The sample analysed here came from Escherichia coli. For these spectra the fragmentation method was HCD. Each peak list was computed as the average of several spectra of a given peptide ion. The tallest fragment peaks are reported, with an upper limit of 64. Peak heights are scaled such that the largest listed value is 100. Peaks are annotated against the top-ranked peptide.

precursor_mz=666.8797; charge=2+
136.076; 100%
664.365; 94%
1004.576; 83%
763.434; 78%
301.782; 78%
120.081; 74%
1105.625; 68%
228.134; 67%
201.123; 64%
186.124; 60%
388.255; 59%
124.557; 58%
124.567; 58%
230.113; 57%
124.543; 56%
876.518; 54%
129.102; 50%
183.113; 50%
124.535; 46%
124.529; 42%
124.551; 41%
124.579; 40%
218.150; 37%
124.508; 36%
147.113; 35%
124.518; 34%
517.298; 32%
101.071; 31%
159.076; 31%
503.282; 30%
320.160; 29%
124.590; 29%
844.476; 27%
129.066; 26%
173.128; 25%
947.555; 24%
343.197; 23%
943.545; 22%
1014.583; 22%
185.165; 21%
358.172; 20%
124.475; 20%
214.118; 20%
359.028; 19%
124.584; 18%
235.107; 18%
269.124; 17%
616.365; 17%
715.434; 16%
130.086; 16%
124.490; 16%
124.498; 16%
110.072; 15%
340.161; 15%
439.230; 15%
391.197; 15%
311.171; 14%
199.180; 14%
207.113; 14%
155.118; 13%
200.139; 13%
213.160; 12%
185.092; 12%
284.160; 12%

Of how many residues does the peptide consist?
It contains 14 residues.

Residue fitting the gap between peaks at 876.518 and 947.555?
The gap equals 71.037 and corresponds to alanine (A), which has a residue mass of 71.037.

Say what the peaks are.
101.071 -> a2; 120.081 -> immonium F; 129.066 -> b2; 129.102 -> y1-H2O; 130.086 -> y1-NH3; 147.113 -> y1; 200.139 -> a3; 201.123 -> y2-NH3; 218.150 -> y2; 228.134 -> b3; 230.113 -> internal TGA; 311.171 -> b4-H2O; 343.197 -> internal TGAL; 388.255 -> y4; 439.230 -> b6-H2O; 517.298 -> y5; 664.365 -> y6; 763.434 -> y7; 876.518 -> y8; 947.555 -> y9; 1004.576 -> y10; 1105.625 -> y11

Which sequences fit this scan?
GAVTGALVFEGLAK, probability 99%

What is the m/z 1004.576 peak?
That peak, m/z 1004.576, is y10: the last 10 residues (GALVFEGLAK), charge 1+.

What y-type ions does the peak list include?
y1, y2, y4, y5, y6, y7, y8, y9, y10 and y11.